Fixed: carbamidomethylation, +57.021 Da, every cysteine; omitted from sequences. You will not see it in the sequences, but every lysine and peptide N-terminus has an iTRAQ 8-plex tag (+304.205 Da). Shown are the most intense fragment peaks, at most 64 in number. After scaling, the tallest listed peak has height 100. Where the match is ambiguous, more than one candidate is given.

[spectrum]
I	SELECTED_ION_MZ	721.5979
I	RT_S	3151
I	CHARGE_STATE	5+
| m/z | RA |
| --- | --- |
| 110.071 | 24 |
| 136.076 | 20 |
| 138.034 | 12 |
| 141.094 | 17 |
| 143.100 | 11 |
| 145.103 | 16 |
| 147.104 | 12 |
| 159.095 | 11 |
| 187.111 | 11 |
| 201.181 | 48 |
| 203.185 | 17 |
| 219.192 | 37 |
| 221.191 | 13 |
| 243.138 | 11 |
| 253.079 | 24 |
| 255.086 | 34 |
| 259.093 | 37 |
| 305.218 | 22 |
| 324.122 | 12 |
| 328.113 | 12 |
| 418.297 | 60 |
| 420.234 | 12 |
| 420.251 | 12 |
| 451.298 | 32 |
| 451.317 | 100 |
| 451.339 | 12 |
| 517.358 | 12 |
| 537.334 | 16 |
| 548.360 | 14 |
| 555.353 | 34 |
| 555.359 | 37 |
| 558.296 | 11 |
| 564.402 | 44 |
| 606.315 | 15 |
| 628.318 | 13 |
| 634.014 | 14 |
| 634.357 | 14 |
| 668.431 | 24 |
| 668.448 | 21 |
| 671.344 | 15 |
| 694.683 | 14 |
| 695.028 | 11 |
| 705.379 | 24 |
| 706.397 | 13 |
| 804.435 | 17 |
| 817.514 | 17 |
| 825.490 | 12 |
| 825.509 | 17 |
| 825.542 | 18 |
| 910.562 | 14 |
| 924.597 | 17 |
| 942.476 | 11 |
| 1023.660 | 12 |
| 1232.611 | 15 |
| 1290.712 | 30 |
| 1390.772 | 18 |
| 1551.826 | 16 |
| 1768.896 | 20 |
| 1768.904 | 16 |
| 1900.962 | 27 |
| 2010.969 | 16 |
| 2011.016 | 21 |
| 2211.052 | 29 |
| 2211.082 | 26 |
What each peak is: 451.317 y1 +K, 564.402 y2 +I, 825.509 y4 +NF, 924.597 y5 +V, 1023.660 y6 +V, 418.297 b1 +L, 555.353 b2 +H, 668.448 b3 +I, 910.562 b5 +IE, 1290.712 b9, 1768.904 b13, 628.318 b14(3+) +N, 2011.016 b15 +Q, 694.683 b16(3+) +A, 2211.082 b17 +E, 537.334 b2-H2O, 1232.611 b20-H2O(2+), 110.071 imm(H), 136.076 imm(Y)
Rank 1: LHIIEGAN(+0.98)HVYTDNQAELASVVVNFIK
Assignment confidence: good, 90%
Other candidates: none in contention
Chemical formula: C149[13C]14H259N41[15N]2O48 | Calculated monoisotopic mass: 3602.9558 Da | Error: -0.7 ppm | Explained intensity: 38% | Backbone bonds with an ion: 15 of 26 | Measured neutral mass: 3602.953 Da

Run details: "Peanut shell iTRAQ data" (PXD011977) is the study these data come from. Derived from Arachis hypogaea. Recorded for this sample: run type: fraction series; material: shell; extract: high-pH reversed-phase peptide fraction; itraq channels: mixed treatment conditions. The proteins underwent trypsin digestion. For these measurements the instrument was TripleTOF 5600.